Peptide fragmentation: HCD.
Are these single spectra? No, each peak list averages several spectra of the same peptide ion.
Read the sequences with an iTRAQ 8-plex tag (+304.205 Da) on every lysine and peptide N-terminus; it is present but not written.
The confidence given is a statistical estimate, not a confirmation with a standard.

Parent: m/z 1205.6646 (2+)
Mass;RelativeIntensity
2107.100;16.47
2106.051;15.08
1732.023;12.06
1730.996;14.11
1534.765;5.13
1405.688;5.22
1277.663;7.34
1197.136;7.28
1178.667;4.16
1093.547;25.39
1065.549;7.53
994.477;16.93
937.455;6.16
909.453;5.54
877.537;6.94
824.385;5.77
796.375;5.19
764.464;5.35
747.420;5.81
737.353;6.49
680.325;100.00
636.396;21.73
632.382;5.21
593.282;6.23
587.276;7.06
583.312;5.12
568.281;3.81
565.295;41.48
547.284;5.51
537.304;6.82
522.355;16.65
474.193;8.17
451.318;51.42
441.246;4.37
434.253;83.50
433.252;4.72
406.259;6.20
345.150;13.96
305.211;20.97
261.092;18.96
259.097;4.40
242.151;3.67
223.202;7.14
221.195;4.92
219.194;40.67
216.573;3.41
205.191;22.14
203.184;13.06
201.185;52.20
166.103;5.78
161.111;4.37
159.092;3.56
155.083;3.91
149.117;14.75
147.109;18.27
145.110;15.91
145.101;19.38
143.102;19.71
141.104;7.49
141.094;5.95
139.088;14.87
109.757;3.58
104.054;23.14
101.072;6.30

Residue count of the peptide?
17 amino acid residues.

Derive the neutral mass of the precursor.
From (m/z − 1.00728) × 2 we get 2409.315 Da.

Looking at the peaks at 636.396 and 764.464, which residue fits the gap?
That is a gap of 128.068, so it matches glutamine (Q) (residue mass 128.059).

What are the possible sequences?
{"EMN[Deamidated]GSLGVLAQQLQNAK": "secure"}

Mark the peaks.
101.07,immonium Q
104.05,immonium M
242.15,QL internal
305.21,intact tag
406.26,a1
434.25,b1
441.25,LAQQ internal
451.32,y1
522.36,y2
537.30,a2
547.28,b2-H2O
565.30,b2
636.40,y3
680.33,b3
737.35,b4
747.42,y4-NH3
764.46,y4
796.38,a5
824.39,b5
877.54,y5
909.45,a6
937.46,b6
994.48,b7
1065.55,a8
1093.55,b8
1197.14,precursor-NH3²⁺
1277.66,b10
1731.00,y14
1732.02,y14 M+1